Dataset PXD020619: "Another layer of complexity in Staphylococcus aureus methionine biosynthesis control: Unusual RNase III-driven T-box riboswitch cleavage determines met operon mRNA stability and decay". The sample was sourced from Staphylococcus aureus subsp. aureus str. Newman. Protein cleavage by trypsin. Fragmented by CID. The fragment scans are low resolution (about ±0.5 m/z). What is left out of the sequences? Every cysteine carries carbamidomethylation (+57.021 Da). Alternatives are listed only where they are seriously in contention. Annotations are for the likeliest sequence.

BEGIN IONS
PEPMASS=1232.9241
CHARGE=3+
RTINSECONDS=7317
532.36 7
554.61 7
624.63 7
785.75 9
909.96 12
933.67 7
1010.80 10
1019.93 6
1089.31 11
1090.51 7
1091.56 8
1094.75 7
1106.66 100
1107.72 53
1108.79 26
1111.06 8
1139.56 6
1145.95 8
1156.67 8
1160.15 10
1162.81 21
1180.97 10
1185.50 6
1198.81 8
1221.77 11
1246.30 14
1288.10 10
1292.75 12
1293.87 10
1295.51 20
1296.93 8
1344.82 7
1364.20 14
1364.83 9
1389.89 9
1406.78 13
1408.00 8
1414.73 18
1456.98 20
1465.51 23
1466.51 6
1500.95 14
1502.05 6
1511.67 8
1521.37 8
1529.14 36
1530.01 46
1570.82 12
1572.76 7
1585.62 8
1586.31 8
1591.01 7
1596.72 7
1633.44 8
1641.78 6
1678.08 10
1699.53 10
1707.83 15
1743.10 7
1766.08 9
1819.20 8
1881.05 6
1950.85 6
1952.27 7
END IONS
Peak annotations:
532.36 y4
1106.66 y9
1221.77 y10 +D
1292.75 y11 +A
1406.78 y12 +N
785.75 y13^2 +Y
1010.80 y17^2
1160.15 y20^2 +VLS
1295.51 y23^2 +VGN
1529.14 y28^2
1019.93 y28^3
1585.62 y29^2 +I
1591.01 b16
1678.08 b17 +S
1344.82 b26^2
1091.56 b11-NH3
1107.72 y9 13C
1293.87 y11 13C
Candidate: NVADQIGATTHVGNVLSSDTFYNADPTFNDAWKK, probability 0.90
Modifications: none | Formula: C163H242N44O55 | Precursor error: +0.3 ppm | Intensity explained: 41% | Backbone bonds with an ion: 13 of 33 | From protein: Purine nucleoside phosphorylase DeoD-type (deoD, A0A0H3K9T7) | Protein positions: 142-175 | Organism: Staphylococcus aureus | Observed mass: 3695.750 Da | Order taken from the database: N1-Q5, G7-H11, V12-N14, V15-L16, S18-F21, T27-D30, A31-K34